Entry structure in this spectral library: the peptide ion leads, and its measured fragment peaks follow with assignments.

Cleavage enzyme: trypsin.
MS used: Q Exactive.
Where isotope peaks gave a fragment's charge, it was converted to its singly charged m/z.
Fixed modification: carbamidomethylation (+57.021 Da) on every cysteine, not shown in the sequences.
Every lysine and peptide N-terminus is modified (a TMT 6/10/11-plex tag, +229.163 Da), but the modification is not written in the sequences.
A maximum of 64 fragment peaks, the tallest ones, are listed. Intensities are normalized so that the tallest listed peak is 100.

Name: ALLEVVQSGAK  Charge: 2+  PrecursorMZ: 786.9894
120.081 12
136.076 6
158.092 3
173.150 5
175.119 11
175.156 3
176.160 6
186.153 5
188.160 8
210.625 3
228.134 2 int VQ
229.167 2
230.170 100 cleaved tag
243.134 3 int LE
248.180 7
273.212 15 a1
301.207 43 b1
301.244 8
315.259 2
329.238 8
343.254 3
345.196 2
356.217 3 int LLE
358.228 2
376.276 43 y1
386.296 10 a2
400.276 4
414.291 42 b2
447.312 7 y2
471.314 4
499.380 4 a3
504.334 14 y3
514.318 9
527.375 24 b3
539.339 8
586.341 3
591.366 23 y4
599.409 2
628.425 7 a4
656.418 57 b4
702.399 14 y5-NH3
719.424 17 y5
727.491 3 a5
755.487 29 b5
756.448 2
757.449 8
800.476 2 y6-H2O
818.493 21 y6
854.555 15 b6
870.533 3
871.577 2
917.562 11 y7
982.612 8 b7
1046.604 11 y8
1069.647 2 b8
1159.688 7 y9
1272.772 5 y10
1343.810 3
1414.852 11
1417.860 7
1554.960 3
1572.809 4
1572.899 5
1572.975 46 prec
Match probability: 0.99